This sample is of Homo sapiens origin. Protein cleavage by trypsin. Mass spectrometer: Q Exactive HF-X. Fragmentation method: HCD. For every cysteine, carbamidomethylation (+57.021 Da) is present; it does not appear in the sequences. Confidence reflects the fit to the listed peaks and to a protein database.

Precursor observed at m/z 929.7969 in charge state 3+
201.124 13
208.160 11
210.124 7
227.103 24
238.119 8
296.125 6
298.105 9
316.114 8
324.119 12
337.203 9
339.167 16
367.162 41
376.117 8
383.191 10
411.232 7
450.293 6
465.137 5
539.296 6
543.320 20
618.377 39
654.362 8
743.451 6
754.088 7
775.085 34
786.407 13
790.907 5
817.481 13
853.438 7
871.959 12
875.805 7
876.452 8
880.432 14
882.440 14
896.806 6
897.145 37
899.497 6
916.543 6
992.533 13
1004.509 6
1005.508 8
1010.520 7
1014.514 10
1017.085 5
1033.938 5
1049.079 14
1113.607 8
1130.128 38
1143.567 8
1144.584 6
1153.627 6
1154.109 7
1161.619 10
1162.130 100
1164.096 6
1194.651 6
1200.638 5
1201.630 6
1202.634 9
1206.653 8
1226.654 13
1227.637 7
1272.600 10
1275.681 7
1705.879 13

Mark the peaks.
| m/z | ion |
|---|---|
| 208.160 | y2 |
| 337.203 | y3 |
| 450.293 | y4 |
| 618.377 | y6 |
| 817.481 | y8 |
| 916.543 | y9 |
| 790.907 | y14^2 |
| 871.959 | y15^2 |
| 992.533 | y17^2 |
| 1049.079 | y18^2 |
| 1113.607 | y19^2 |
| 1162.130 | y20^2 |
| 1226.654 | y21^2 |
| 465.137 | b4 |
| 899.497 | y9-17 |
| 1017.085 | y18-64^2 |
| 1130.128 | y20-64^2 |
| 1153.627 | y20-17^2 |
| 1194.651 | y21-64^2 |
| 238.119 | b3-98 |
| 367.162 | b4-98 |
| 1206.653 | b11-98 |
| 897.145 | prec-98^3 |
| 227.103 | int(PE) |
| 743.451 | int(PELQLR[+6.0201]) |

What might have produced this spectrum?
AS[+79.9663]PEPELQLR[+6.0201]PYQM[+15.9949]EVAQPALEGK[+4.0251] (99%)

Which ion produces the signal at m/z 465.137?
The ion at m/z 465.137 is b4, corresponding to the first 4 residues (ASPE), charge 1+.